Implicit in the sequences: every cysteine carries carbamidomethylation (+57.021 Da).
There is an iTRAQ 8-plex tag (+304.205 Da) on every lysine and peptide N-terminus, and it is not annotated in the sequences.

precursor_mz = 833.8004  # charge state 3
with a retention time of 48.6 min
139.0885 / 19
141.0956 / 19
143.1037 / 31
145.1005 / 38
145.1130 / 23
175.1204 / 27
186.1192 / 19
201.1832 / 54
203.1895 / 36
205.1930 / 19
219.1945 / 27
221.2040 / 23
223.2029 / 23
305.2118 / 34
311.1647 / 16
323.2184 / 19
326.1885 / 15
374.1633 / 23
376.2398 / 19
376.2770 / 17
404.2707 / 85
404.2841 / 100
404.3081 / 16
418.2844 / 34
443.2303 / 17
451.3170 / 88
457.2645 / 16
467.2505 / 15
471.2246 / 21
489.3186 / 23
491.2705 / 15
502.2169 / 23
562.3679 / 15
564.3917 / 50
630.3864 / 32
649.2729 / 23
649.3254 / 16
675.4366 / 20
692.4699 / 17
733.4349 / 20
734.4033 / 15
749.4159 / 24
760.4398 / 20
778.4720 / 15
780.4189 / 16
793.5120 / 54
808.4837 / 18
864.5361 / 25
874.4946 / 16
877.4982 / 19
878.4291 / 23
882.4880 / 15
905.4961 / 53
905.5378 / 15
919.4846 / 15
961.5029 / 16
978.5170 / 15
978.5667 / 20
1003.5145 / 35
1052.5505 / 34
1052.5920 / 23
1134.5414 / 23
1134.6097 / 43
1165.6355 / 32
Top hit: VPEFQFLIGDNAATQLK [99%]
Formula: C101[13C]14H183N27[15N]2O32; Monoisotopic mass: 2498.3994 Da; Precursor error: -8.0 ppm; Share of listed intensity explained: 30%; Source protein: Mannose-6-phosphate isomerase (MPI, A0ABI8A0S1); Organism: Felis catus; Neutral mass: 2498.379 Da; Order taken from the database: P2-E3, F4-Q5, I8-A12
Fragment ions:
139.0885 / 19 = none
141.0956 / 19 = none
143.1037 / 31 = none
145.1005 / 38 = none
145.1130 / 23 = none
175.1204 / 27 = none
186.1192 / 19 = none
201.1832 / 54 = none
203.1895 / 36 = none
205.1930 / 19 = none
219.1945 / 27 = none
221.2040 / 23 = none
223.2029 / 23 = none
305.2118 / 34 = intact tag
311.1647 / 16 = none
323.2184 / 19 = none
326.1885 / 15 = none
374.1633 / 23 = none
376.2398 / 19 = none
376.2770 / 17 = none
404.2707 / 85 = none
404.2841 / 100 = b1
404.3081 / 16 = none
418.2844 / 34 = none
443.2303 / 17 = none
451.3170 / 88 = y1
457.2645 / 16 = none
467.2505 / 15 = none
471.2246 / 21 = none
489.3186 / 23 = none
491.2705 / 15 = none
502.2169 / 23 = none
562.3679 / 15 = none
564.3917 / 50 = y2
630.3864 / 32 = b3
649.2729 / 23 = none
649.3254 / 16 = none
675.4366 / 20 = y3-NH3
692.4699 / 17 = y3
733.4349 / 20 = none
734.4033 / 15 = none
749.4159 / 24 = none
760.4398 / 20 = none
778.4720 / 15 = none
780.4189 / 16 = none
793.5120 / 54 = y4
808.4837 / 18 = none
864.5361 / 25 = y5
874.4946 / 16 = none
877.4982 / 19 = none
878.4291 / 23 = none
882.4880 / 15 = none
905.4961 / 53 = b5
905.5378 / 15 = none
919.4846 / 15 = none
961.5029 / 16 = none
978.5170 / 15 = none
978.5667 / 20 = none
1003.5145 / 35 = none
1052.5505 / 34 = none
1052.5920 / 23 = b6
1134.5414 / 23 = none
1134.6097 / 43 = none
1165.6355 / 32 = b7

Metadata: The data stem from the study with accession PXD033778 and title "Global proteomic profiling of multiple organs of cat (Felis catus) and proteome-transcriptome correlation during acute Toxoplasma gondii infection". Sample from Felis catus. Experimental condition: time: 7 days post-infection. The digestion used trypsin. The instrument used was TripleTOF 5600.